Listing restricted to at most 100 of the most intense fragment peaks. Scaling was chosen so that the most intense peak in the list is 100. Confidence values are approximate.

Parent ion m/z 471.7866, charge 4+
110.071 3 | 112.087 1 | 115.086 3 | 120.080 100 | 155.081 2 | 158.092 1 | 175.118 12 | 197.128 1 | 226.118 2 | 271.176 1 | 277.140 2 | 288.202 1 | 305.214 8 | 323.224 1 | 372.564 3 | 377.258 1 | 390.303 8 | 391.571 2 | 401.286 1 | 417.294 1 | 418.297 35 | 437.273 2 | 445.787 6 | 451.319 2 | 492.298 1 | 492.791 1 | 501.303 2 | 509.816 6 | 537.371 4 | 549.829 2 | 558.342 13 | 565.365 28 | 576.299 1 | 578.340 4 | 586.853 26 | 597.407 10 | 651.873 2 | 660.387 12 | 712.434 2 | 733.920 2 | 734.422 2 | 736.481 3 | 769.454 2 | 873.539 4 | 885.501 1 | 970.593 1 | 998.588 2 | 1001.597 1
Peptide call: [TMTpro]-LFFGPQHRPVILR
ID confidence: 99%
Modified residues: a TMTpro tag on the N-terminus; Elemental formula: C84[13C]7H143N23[15N]2O18; Theoretical neutral mass: 1883.1218 Da; Precursor mass error: -2.4 ppm; Bond coverage: 11 of 12; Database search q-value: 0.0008; Protein: Fermitin family homolog 3 (FERMT3, Q86UX7); Organism: Homo sapiens; Observed mass: 1883.117 Da; Residues the ladder does not order: P9-V10
Annotation:
mz,ion
110.071,imm(H)
112.087,imm(R-NH3)
120.080,imm(F)
155.081,int GP
158.092,y1-NH3
175.118,y1
197.128,int PV
226.118,int PQ
271.176,y2-NH3
288.202,y2
305.214,whole tag
372.564,y9(3+)
377.258,y6(2+)
390.303,a1
391.571,y10(3+)
401.286,y3
418.297,b1
437.273,y7-NH3(2+)
445.787,y7(2+)
501.303,y8-NH3(2+)
509.816,y8(2+)
537.371,a2
549.829,y9-NH3(2+)
558.342,y9(2+)
565.365,b2
578.340,y10-NH3(2+)
586.853,y10(2+)
597.407,y5
651.873,y11-NH3(2+)
660.387,y11(2+)
712.434,b3
733.920,y12(2+)
734.422,y12(2+) M+1
736.481,y6-NH3
769.454,b4
873.539,y7-NH3
1001.597,y8-NH3

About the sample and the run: The analysed material came from Homo sapiens. The protein sample was treated with trypsin for digestion. The instrument in this experiment was Orbitrap Exploris 480; ions were fragmented by HCD.